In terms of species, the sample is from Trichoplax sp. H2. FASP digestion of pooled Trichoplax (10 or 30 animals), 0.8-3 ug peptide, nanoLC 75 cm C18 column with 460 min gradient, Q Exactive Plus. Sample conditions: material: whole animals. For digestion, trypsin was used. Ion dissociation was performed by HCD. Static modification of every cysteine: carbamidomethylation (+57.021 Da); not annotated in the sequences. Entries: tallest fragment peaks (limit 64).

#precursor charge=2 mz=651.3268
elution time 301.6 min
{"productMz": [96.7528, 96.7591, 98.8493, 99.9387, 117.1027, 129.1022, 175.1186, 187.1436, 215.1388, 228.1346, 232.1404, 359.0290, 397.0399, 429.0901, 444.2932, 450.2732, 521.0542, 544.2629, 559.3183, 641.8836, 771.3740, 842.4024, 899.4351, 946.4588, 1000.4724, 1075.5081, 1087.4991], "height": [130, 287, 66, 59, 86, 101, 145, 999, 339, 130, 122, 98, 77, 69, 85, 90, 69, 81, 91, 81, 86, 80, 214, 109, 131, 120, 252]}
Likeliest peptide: TLSTGASGSEHVR
Confidence: 0.99
Close rivals: n/a
Modifications: none
Calculated mass: 1300.6371 Da
Mass error: +1.5 ppm
Protein match: Uncharacterized protein (TRIADDRAFT_58025, B3S2H3)
Protein positions: 121-133
Residues whose order the peaks leave open: T1-L2, S7-V12
Fragment assignments: 187.1436 (a2) | 215.1388 (b2) | 1087.4991 (y11) | 899.4351 (y9) | 175.1186 (y1) | 1000.4724 (y10) | 771.3740 (y7) | 544.2629 (y11++) | 842.4024 (y8)